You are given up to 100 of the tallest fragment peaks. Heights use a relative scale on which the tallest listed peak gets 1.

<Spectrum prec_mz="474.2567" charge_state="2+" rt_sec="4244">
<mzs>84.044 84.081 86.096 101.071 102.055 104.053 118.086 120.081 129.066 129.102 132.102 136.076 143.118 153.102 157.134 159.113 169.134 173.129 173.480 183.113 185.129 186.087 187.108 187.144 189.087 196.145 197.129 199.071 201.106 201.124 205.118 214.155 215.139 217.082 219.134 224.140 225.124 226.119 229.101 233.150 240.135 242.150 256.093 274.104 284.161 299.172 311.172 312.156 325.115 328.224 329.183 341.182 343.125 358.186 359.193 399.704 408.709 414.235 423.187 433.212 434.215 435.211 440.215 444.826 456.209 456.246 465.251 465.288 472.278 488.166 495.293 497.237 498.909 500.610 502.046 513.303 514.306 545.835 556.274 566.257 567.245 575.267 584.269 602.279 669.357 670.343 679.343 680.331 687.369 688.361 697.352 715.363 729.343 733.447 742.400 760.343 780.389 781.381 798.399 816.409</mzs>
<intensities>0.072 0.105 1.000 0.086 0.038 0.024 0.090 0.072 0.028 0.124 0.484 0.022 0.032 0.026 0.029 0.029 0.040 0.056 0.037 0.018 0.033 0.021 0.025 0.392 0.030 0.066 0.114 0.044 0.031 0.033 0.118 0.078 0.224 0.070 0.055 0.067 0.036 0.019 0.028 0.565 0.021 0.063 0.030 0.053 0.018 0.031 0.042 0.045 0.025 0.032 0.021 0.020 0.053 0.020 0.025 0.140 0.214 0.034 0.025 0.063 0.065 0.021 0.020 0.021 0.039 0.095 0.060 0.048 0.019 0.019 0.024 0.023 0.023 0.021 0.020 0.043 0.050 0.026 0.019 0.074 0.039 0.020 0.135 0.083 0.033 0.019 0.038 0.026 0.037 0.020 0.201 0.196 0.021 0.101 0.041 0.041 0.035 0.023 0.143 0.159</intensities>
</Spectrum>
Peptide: QLSEGSITL, probability 99%
Mods: none
Molecular formula: C40H70N10O16
Theoretical neutral mass: 946.4971 Da
Mass error: +1.8 ppm
Explained intensity: 57%
Backbone bonds with an ion: 5 of 8
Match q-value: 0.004
Organism: Homo sapiens
Precursor neutral mass: 946.499 Da
Order not fixed by the main ion series: Q1-L2, E4-S6
Marked peaks: 84.044 E-H2O immonium, 86.096 L/I immonium, 101.071 a1, 102.055 E immonium, 132.102 y1, 173.129 int. LS-CO, 183.113 int. LS-H2O, 189.087 int. SE-CO, 199.071 int. SE-H2O, 201.124 int. LS, 214.155 a2, 215.139 y2-H2O, 217.082 int. SE, 224.140 b2-H2O, 225.124 b2-NH3, 233.150 y2, 242.150 b2, 256.093 int. SEG-H2O, 274.104 int. SEG, 311.172 b3-H2O, 312.156 b3-NH3, 328.224 y3-H2O, 329.183 b3, 359.193 int. GSIT, 440.215 b4-H2O, 465.251 parent-H2O++, 472.278 y5-H2O, 497.237 b5-H2O, 584.269 b6-H2O, 602.279 b6, 687.369 a7, 697.352 b7-H2O, 715.363 b7, 798.399 b8-H2O, 816.409 b8

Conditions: The sample comes from Homo sapiens. Sample details: run type: fraction series; strain: SK-N-MC expressing HLA-A*02:01; material: cells; health: Ewing sarcoma; treatment: interferon gamma; dose: 100 IU/mL; time: 24 h; extract: HLA class I peptides (bb7.2 immunoprecipitation); fraction: 9. Protease digestion: not performed. The measurements used Orbitrap Fusion as the mass spectrometer and HCD for fragmentation.